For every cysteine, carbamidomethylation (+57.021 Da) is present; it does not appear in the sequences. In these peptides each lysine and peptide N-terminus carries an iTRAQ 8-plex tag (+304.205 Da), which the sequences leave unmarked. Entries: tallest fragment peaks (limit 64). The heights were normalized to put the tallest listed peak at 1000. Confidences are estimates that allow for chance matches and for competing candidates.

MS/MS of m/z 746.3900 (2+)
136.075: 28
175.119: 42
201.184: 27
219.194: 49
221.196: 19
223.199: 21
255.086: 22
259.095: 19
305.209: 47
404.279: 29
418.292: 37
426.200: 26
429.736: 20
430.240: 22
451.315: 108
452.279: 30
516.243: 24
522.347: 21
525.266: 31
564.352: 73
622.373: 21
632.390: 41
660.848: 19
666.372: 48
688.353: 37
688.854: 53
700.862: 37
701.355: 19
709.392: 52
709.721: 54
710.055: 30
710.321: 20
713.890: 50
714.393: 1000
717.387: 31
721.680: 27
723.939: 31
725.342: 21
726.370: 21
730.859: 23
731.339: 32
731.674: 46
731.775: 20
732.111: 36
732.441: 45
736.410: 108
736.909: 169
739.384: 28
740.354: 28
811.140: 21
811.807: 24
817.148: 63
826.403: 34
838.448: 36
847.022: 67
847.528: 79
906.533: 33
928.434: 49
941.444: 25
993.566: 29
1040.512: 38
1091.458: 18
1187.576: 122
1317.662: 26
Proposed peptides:
- FVDM(ox)DYLIR [90%]
Chemical formula: C61[13C]7H106N15[15N]O19S
Calculated mass: 1490.7746 Da
Error: -6.1 ppm
Share of listed intensity explained: 41%
Bonds covered: 5 of 8
Source protein: MAGE domain-containing protein (PTTT1_LOCUS41123, A0A8J9TUS5)
Position in protein: 265-273
Order taken from the database: M4-D5, Y6-I8
Peaks accounted for: imm. Y at 136.075, y1 at 175.119, whole tag at 305.209, b1 at 452.279, y4 at 564.352, b3 at 666.372, precursor-CH4SO^2+ at 714.393, y6 at 826.403, b5 at 928.434, y7 at 941.444, y8 at 1040.512, b8 at 1317.662

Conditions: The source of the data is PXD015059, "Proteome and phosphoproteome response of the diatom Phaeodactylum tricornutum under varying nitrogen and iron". Organism of origin: Phaeodactylum tricornutum. Conditions of this sample: material: cells. Digestion: trypsin. MS/MS acquired on LTQ Orbitrap Velos.